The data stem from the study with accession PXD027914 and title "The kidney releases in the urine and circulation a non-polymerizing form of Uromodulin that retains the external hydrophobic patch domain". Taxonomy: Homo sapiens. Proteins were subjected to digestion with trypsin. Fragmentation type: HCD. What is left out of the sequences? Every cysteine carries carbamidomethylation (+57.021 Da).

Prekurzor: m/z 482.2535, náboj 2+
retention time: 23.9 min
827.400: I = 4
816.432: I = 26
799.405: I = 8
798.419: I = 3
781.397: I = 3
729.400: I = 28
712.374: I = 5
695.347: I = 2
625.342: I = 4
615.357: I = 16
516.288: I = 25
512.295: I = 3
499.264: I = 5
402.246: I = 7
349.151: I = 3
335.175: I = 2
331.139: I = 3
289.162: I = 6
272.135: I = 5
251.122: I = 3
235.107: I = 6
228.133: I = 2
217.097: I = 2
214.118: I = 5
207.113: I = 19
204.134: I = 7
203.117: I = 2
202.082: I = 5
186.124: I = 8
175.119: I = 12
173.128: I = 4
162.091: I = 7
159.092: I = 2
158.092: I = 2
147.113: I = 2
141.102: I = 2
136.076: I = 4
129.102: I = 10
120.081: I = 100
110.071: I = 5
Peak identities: 120.081 -> immonium F, 158.092 -> y1-NH3, 175.119 -> y1, 186.124 -> internal NV-CO, 202.082 -> internal SN, 207.113 -> a2, 214.118 -> internal NV, 217.097 -> b2-H2O, 228.133 -> internal NI, 235.107 -> b2, 272.135 -> y2-NH3, 289.162 -> y2, 331.139 -> b3-H2O, 349.151 -> b3, 402.246 -> y3, 499.264 -> y4-NH3, 516.288 -> y4, 615.357 -> y5, 712.374 -> y6-NH3, 729.400 -> y6, 798.419 -> y7-H2O, 799.405 -> y7-NH3, 816.432 -> y7
Ranking:
* FSNVNINR | very high, 99%
Mods: none
Molecular formula: C41H66N14O13
Monoisotopic mass: 962.4934 Da
Precursor mass error: -1.0 ppm
Share of listed intensity explained: 82%
Cleavage: one end was not made by the enzyme
Stretches of unproven order: none